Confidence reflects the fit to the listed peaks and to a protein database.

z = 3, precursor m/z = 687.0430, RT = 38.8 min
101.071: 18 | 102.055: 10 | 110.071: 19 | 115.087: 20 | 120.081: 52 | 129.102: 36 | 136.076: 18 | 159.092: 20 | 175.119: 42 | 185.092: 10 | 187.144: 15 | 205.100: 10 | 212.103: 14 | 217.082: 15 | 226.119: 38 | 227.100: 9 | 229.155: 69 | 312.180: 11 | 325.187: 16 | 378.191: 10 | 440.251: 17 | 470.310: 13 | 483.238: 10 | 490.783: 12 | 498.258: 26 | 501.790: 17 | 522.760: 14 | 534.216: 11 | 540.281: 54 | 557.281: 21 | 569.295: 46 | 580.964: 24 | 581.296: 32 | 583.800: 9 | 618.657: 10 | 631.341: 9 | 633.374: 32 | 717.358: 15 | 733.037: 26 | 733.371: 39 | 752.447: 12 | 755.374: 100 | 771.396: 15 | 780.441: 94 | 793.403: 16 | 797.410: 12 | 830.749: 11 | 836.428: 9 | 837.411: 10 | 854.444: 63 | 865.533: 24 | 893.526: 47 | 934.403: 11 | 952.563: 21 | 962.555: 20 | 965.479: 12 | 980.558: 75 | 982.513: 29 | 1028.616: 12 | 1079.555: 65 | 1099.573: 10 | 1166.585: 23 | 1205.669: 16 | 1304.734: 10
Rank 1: TRIVYFISPQVWAWHR, firm
Chemical formula: C100H143N27O21
Monoisotopic mass: 2058.0952 Da
Intensity explained: 66%
Bonds covered: 11 of 15
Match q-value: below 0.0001
Precursor neutral mass: 2058.107 Da
Order taken from the database: T1-V4, P9-Q10
Marked peaks:
101.071: 18 "immonium Q" | 102.055: 10 "?" | 110.071: 19 "immonium H" | 115.087: 20 "?" | 120.081: 52 "immonium F" | 129.102: 36 "?" | 136.076: 18 "immonium Y" | 159.092: 20 "immonium W" | 175.119: 42 "y1" | 185.092: 10 "int. SP" | 187.144: 15 "?" | 205.100: 10 "?" | 212.103: 14 "?" | 217.082: 15 "?" | 226.119: 38 "int. PQ" | 227.100: 9 "?" | 229.155: 69 "?" | 312.180: 11 "y2" | 325.187: 16 "int. PQV" | 378.191: 10 "y5^2" | 440.251: 17 "?" | 470.310: 13 "b4" | 483.238: 10 "y7-NH3^2" | 490.783: 12 "b8^2" | 498.258: 26 "y3" | 501.790: 17 "?" | 522.760: 14 "?" | 534.216: 11 "?" | 540.281: 54 "y8^2" | 557.281: 21 "?" | 569.295: 46 "y4" | 580.964: 24 "?" | 581.296: 32 "?" | 583.800: 9 "y9^2" | 618.657: 10 "?" | 631.341: 9 "?" | 633.374: 32 "b5" | 717.358: 15 "?" | 733.037: 26 "?" | 733.371: 39 "?" | 752.447: 12 "a6" | 755.374: 100 "y5" | 771.396: 15 "?" | 780.441: 94 "b6" | 793.403: 16 "?" | 797.410: 12 "?" | 830.749: 11 "?" | 836.428: 9 "y13-NH3^2" | 837.411: 10 "y6-NH3" | 854.444: 63 "y6" | 865.533: 24 "a7" | 893.526: 47 "b7" | 934.403: 11 "?" | 952.563: 21 "a8" | 962.555: 20 "b8-H2O" | 965.479: 12 "y7-NH3" | 980.558: 75 "b8" | 982.513: 29 "?" | 1028.616: 12 "?" | 1079.555: 65 "y8" | 1099.573: 10 "?" | 1166.585: 23 "y9" | 1205.669: 16 "b10" | 1304.734: 10 "b11"

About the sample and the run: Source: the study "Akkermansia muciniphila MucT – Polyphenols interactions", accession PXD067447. The biological source of the sample is Akkermansia muciniphila ATCC BAA-835. Sample details: strain: MucT (ATCC BAA-835); material: cells; medium: basal medium; treatment: vehicle control; time: 21 h. Proteolysis: trypsin. The instrument in this experiment was Orbitrap Exploris 480; ions were fragmented by HCD.